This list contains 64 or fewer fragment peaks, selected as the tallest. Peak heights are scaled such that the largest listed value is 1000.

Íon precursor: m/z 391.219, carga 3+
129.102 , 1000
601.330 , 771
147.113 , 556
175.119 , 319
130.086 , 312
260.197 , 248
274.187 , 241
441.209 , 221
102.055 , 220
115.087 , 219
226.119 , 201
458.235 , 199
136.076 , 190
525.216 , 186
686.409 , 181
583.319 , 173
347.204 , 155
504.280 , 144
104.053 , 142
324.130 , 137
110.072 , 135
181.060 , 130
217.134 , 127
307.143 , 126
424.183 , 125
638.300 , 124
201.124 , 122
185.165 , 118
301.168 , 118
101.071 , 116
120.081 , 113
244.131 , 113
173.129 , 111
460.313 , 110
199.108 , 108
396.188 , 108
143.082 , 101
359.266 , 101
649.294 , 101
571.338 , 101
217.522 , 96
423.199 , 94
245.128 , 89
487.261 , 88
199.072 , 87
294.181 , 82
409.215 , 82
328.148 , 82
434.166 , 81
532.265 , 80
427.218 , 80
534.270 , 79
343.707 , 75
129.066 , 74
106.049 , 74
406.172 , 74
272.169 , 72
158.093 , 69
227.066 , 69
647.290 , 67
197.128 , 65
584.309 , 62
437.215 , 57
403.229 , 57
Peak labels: 175.119: y1 +R; 274.187: y2 +V; 403.229: y3 +E; 504.280: y4 +T; 601.330: y5 +P; 301.168: y5(2+); 458.235: b4; 158.093: y1-NH3; 244.131: y4-NH3(2+); 583.319: y5-H2O; 584.309: y5-NH3; 199.108: b2-NH3; 441.209: b4-NH3; 328.148: internal PTE; 427.218: internal PTEV; 101.071: Q immonium; 102.055: E immonium
Matches:
* KSNQIPTEVR: firm, 99%
Modified residues: none | Elemental formula: C49H86N16O17 | Monoisotopic mass: 1170.6357 Da | Backbone bonds with an ion: 6 of 9 | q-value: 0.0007 | Measured neutral mass: 1170.635 Da | Order not shown by the fragments: K1-Q4

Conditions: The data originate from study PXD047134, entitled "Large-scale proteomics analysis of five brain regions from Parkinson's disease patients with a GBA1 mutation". The sample analysed here came from Homo sapiens. Experimental condition: material: brain tissue; clinical group: idiopathic Parkinson's disease. enzyme=trypsin. Mass spectrometer: Q Exactive HF. Fragmentation method: HCD.